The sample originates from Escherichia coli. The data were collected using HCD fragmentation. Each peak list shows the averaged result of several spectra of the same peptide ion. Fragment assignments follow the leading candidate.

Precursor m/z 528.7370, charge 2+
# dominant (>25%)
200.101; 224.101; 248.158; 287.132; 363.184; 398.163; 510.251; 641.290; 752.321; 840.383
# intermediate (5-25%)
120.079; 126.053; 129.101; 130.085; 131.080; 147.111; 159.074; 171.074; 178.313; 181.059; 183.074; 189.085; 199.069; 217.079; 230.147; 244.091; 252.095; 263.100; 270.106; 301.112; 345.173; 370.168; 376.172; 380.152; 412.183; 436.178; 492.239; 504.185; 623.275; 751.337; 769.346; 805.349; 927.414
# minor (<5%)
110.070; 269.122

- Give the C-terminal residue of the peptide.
  Lysine, i.e. K.

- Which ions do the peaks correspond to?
  Imm-F: 120.079
y1-H2O: 129.101
y1-NH3: 130.085
SA-CO internal: 131.080
y1: 147.111
SA internal: 159.074
a2: 189.085
b2-H2O: 199.069
AQ internal: 200.101
b2: 217.079
y2-H2O: 230.147
y2: 248.158
FD internal: 263.100
SAQ-H2O internal: 269.122
b3-H2O: 270.106
SAQ internal: 287.132
y3-H2O: 345.173
y3: 363.184
y6-H2O++: 376.172
b4-H2O: 398.163
y7-NH3++: 412.183
y4-H2O: 492.239
y4: 510.251
y5-H2O: 623.275
y5: 641.290
y6-H2O: 751.337
y6-NH3: 752.321
y6: 769.346
y7: 840.383
y8: 927.414

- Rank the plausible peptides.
  ESAQMFDTK
Estimated confidence: confident, 99%
Lower-ranked matches: n/a